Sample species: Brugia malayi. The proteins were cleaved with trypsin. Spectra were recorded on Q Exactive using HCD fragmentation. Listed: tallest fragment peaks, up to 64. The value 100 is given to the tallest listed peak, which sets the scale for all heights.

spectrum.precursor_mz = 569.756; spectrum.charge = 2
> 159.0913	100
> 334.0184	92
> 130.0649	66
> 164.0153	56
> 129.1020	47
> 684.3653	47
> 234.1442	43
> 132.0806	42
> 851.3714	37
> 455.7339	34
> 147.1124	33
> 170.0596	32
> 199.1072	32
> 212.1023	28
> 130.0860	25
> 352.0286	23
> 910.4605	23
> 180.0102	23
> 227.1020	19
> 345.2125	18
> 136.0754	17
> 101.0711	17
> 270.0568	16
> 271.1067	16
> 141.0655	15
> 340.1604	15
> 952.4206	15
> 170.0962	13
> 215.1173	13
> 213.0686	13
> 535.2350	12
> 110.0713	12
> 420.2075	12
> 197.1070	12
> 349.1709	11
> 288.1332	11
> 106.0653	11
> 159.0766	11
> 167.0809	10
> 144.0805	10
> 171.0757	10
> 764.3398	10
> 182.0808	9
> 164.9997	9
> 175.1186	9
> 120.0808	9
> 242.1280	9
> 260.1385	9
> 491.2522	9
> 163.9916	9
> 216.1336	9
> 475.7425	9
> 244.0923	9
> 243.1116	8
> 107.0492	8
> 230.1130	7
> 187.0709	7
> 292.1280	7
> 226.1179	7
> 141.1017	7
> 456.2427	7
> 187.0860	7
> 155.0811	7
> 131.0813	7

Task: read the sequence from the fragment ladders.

At charge 2+, a precursor m/z of 569.756 gives a neutral mass of 1137.497 Da.

y series | from C-terminus | start H2O + H+ (19.018):
y1 147.1124: +128.0946 = K
y2 234.1442: +87.0318 = S
y3 349.1709: +115.0267 = D
y4 420.2075: +71.0366 = A
y5 535.2350: +115.0275 = D
y7 764.3398: +229.1048 = a gap that may be Q + T (this step gives no order)
y8 851.3714: +87.0316 = S
y9 952.4206: +101.0492 = T
Last y ion to whole peptide (MH+): 186.08 = W

Together the steps give WTS[229.1048]DADSK, with each open stretch written as its mass.

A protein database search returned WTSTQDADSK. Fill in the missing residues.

229.1048 = TQ (calculated 229.106)
Calculated mass 1137.494 Da; observed 1137.497 Da.

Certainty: secure
Fragment matches:
ion	m/z
y1 +K	147.1124
y2 +S	234.1442
y3 +D	349.1709
y4 +A	420.2075
y5 +D	535.2350
y7 +TQ	764.3398
y8 +S	851.3714
y9 +T	952.4206
b2 +WT	288.1332
y1-18	129.1020
y1-17	130.0860
y2-18	216.1336
a2	260.1385
imm(Q)	101.0711
imm(W)	159.0913
Further peaks fit a co-eluting peptide: ASAPEPNQPTK (2+, m/z 570.29): b2 159.0766, b3 230.1130, y3 345.2125, y6 684.3653, y8 910.4605